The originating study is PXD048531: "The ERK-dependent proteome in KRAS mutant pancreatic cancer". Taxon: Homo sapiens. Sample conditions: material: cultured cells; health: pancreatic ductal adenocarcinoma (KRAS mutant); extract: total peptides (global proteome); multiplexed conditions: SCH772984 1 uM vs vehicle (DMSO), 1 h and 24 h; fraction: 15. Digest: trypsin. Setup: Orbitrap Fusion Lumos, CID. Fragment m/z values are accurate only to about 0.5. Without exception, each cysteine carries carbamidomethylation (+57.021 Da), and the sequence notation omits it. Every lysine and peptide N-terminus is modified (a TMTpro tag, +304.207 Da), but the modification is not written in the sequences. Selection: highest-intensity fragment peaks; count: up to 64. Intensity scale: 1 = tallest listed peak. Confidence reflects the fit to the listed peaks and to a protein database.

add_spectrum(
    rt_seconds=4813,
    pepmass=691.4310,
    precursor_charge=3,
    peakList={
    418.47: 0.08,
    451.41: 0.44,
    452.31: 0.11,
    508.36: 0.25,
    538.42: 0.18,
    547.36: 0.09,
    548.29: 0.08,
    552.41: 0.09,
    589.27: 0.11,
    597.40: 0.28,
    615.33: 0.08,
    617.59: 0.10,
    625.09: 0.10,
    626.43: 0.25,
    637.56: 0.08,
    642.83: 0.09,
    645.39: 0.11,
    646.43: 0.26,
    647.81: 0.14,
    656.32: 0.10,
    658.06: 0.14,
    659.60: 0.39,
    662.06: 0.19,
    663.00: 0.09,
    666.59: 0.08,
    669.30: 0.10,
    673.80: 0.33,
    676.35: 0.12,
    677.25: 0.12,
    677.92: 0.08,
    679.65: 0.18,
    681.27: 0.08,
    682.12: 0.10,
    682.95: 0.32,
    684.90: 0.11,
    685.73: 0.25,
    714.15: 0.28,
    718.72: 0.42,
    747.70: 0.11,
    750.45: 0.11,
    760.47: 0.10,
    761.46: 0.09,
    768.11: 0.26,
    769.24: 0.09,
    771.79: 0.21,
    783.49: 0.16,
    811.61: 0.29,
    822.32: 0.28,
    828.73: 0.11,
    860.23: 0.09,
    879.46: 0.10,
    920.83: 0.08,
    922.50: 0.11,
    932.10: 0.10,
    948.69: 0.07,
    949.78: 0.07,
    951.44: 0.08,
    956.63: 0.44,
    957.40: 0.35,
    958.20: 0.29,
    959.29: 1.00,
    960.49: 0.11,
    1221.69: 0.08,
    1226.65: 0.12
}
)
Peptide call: LLDKDELVSK - 99%
Mods: only the fixed ones
Chemical formula: C75[13C]21H165N15[15N]6O27
Calculated mass: 2071.2710 Da
Intensity explained: 31%
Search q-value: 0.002
Source protein: tRNA (guanosine(18)-2'-O)-methyltransferase TARBP1 (TARBP1, Q13395)
Residues: 1145-1154
Organism: Homo sapiens
Labelled peaks: b1 at 418.47; y1 at 451.41; y1 M+1 at 452.31; y2 at 538.42; b5(2+) at 597.40; y3 at 637.56; b3 at 646.43; b6(2+) at 662.06; precursor-H2O(3+) at 685.73; y7(2+) at 714.15; b7(2+) at 718.72; y4 at 750.45; b8(2+) at 768.11; y8(2+) at 771.79; b9(2+) at 811.61; y5 at 879.46